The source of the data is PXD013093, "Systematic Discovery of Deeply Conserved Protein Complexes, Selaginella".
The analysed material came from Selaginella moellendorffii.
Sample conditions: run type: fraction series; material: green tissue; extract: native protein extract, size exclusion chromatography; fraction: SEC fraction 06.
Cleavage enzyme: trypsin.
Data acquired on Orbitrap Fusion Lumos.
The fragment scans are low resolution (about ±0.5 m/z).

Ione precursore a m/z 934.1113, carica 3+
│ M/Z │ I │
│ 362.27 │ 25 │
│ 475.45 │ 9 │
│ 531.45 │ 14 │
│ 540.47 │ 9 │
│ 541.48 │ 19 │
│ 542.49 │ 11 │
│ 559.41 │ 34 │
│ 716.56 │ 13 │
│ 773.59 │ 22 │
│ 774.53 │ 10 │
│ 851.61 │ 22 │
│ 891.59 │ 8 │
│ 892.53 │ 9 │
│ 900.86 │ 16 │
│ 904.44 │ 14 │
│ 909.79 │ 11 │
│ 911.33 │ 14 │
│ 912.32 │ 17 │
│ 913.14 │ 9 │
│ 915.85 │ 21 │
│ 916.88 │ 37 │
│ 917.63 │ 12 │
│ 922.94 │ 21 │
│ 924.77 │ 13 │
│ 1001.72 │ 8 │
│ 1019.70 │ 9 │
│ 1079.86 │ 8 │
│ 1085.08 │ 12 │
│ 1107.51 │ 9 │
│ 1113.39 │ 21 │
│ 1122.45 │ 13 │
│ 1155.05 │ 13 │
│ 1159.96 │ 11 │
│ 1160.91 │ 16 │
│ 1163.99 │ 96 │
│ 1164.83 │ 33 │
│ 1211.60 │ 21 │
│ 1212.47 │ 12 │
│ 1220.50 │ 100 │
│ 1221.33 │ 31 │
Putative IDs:
  ETPTESTYQQFEEAGTDLGQLLSQK (90%)
Modifications: none; Chemical formula: C120H186N30O47; Precursor error: +1.2 ppm; Intensity explained: 41%; Cleavages seen: 7 of 24; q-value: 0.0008; Residues the ladder does not order: E1-E5, S6-A14, G15-T16, D17-L18, Q20-L21, S23-K25
Matched peaks: {"362.27": "y3+", "475.45": "y4+", "716.56": "y6+", "773.59": "y7+", "774.53": "y7+ iso1", "891.59": "b16-H2O++ or b8-H2O+", "900.86": "b16++", "1001.72": "y9+", "1122.45": "y20++", "1159.96": "y11+", "1163.99": "b21++", "1220.50": "b22++"}